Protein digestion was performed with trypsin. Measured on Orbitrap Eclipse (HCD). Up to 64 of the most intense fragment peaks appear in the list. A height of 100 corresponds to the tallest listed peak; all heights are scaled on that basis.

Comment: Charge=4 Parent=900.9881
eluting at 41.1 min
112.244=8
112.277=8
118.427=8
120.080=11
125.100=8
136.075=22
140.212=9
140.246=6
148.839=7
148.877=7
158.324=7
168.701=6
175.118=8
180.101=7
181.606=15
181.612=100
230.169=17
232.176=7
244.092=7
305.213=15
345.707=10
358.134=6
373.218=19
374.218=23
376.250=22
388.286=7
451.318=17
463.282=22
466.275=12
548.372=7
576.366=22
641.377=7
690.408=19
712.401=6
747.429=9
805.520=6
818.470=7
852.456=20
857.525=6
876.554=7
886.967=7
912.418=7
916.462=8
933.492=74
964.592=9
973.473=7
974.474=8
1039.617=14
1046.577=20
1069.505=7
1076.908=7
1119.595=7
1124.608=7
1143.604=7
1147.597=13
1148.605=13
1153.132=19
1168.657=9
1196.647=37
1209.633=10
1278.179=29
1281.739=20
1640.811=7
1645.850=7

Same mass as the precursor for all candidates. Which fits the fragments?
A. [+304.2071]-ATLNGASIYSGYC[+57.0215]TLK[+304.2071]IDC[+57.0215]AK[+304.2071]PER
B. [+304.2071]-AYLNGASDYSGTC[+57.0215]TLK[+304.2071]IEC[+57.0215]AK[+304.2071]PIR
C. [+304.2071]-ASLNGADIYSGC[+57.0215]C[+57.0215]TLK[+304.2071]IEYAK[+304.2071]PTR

Chosen: C ([+304.2071]-ASLNGADIYSGC[+57.0215]C[+57.0215]TLK[+304.2071]IEYAK[+304.2071]PTR). b and y ions matched in the spectrum: 2 for A, 2 for B and 24 for C.

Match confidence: very high, 99%
Marked peaks: 136.075 imm(Y); 175.118 y1; 244.092 internal-GAD; 305.213 whole tag; 358.134 internal-NGAD; 373.218 y3; 376.250 b1; 463.282 b2; 548.372 a3; 576.366 b3; 641.377 y8²⁺; 690.408 b4; 747.429 b5; 805.520 y4; 818.470 b6; 852.456 y16³⁺; 857.525 y9²⁺; 876.554 y5; 916.462 b7-NH3; 933.492 b7; 964.592 y11²⁺; 1039.617 y6; 1046.577 b8; 1076.908 b21³⁺; 1153.132 y14²⁺; 1168.657 y7; 1196.647 y15²⁺; 1209.633 b9; 1278.179 y16²⁺; 1281.739 y8